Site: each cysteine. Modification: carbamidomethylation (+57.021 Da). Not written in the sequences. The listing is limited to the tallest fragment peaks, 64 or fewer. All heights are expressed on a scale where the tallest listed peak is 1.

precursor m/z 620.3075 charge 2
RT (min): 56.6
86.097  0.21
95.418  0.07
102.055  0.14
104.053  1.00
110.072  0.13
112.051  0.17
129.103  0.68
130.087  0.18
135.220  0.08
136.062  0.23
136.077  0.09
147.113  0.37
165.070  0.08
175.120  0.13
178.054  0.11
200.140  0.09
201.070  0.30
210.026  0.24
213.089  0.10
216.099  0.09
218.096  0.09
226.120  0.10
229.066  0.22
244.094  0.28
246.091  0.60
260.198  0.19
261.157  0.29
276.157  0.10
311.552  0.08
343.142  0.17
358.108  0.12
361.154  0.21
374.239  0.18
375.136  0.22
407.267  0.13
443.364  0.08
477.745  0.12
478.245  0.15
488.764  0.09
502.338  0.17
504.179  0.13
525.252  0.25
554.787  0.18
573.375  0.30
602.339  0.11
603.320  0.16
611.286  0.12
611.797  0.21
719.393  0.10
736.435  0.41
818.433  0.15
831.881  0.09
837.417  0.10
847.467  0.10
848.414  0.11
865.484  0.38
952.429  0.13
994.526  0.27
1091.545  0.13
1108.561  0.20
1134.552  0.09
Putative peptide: MNEEYAKLNK - 0.99
Chemical formula: C53H86N14O18S | Mass error: +3.2 ppm | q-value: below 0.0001 | Protein: Oligopeptidase F (SAV1000, A0A0H3JQU5) | Location: 486-495 | Organism: Staphylococcus aureus | Measured neutral mass: 1238.600 Da | Stretches of unproven order: none
Marked peaks:
86.097  0.21 (imm. L/I)
95.418  0.07 (none)
102.055  0.14 (imm. E)
104.053  1.00 (imm. M)
110.072  0.13 (none)
112.051  0.17 (none)
129.103  0.68 (y1-H2O+)
130.087  0.18 (y1-NH3+)
135.220  0.08 (none)
136.062  0.23 (none)
136.077  0.09 (imm. Y)
147.113  0.37 (y1+)
165.070  0.08 (none)
175.120  0.13 (none)
178.054  0.11 (none)
200.140  0.09 (int. AK)
201.070  0.30 (none)
210.026  0.24 (none)
213.089  0.10 (none)
216.099  0.09 (int. NE-CO)
218.096  0.09 (a2+)
226.120  0.10 (none)
229.066  0.22 (b2-NH3+)
244.094  0.28 (int. NE)
246.091  0.60 (b2+)
260.198  0.19 (none)
261.157  0.29 (y2+)
276.157  0.10 (none)
311.552  0.08 (none)
343.142  0.17 (none)
358.108  0.12 (b3-NH3+)
361.154  0.21 (none)
374.239  0.18 (y3+)
375.136  0.22 (b3+)
407.267  0.13 (none)
443.364  0.08 (none)
477.745  0.12 (none)
478.245  0.15 (none)
488.764  0.09 (y8-H2O++)
502.338  0.17 (y4+)
504.179  0.13 (b4+)
525.252  0.25 (none)
554.787  0.18 (y9++)
573.375  0.30 (y5+)
602.339  0.11 (none)
603.320  0.16 (none)
611.286  0.12 (none)
611.797  0.21 (prec-NH3++)
719.393  0.10 (none)
736.435  0.41 (y6+)
818.433  0.15 (none)
831.881  0.09 (none)
837.417  0.10 (none)
847.467  0.10 (y7-H2O+)
848.414  0.11 (none)
865.484  0.38 (y7+)
952.429  0.13 (none)
994.526  0.27 (y8+)
1091.545  0.13 (y9-NH3+)
1108.561  0.20 (y9+)
1134.552  0.09 (none)

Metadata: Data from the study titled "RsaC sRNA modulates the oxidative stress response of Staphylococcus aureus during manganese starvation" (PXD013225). The biological source of the sample is Staphylococcus aureus. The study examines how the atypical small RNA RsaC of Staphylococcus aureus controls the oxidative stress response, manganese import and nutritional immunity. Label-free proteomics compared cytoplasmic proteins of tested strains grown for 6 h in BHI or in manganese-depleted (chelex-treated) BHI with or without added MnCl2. Conditions of this sample: material: cytoplasmic proteins; method: label-free nanoLC-MS/MS. The protease here was trypsin.